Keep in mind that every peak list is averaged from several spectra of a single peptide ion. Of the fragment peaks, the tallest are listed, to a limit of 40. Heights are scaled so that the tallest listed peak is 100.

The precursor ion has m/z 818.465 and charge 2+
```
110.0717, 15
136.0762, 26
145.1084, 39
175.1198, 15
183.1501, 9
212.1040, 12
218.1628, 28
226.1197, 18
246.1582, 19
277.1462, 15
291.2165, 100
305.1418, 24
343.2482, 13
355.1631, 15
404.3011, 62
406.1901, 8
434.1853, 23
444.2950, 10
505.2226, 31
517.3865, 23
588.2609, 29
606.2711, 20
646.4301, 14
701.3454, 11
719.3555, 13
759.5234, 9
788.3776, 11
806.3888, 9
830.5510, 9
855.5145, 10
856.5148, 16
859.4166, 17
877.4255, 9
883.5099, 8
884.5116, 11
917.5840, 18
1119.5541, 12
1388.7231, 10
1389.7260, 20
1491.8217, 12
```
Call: [iTRAQ4plex]-C[Carbamidomethyl]EATLSALEIIK[iTRAQ4plex]
Assignment confidence: 0.99
Modifications: an iTRAQ 4-plex tag on the N-terminus, carbamidomethylation on C1 and an iTRAQ 4-plex tag on K12; Intensity explained: 64%; Bond coverage: 11 of 11
Assignments:
mz,ion
291.22,y1
404.30,y2
145.11,cleaved tag
505.22,b3
588.26,b4-H2O
305.14,b1
517.39,y3
434.19,b2
606.27,b4
917.58,y7
859.42,b7-H2O
277.15,a1
646.43,y4
719.36,b5
1119.55,b9
788.38,b6-H2O
701.35,b5-H2O
877.43,b7
830.55,y6
806.39,b6
406.19,a2

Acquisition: The sample is from Plasmodium falciparum. Peptides were fragmented with HCD.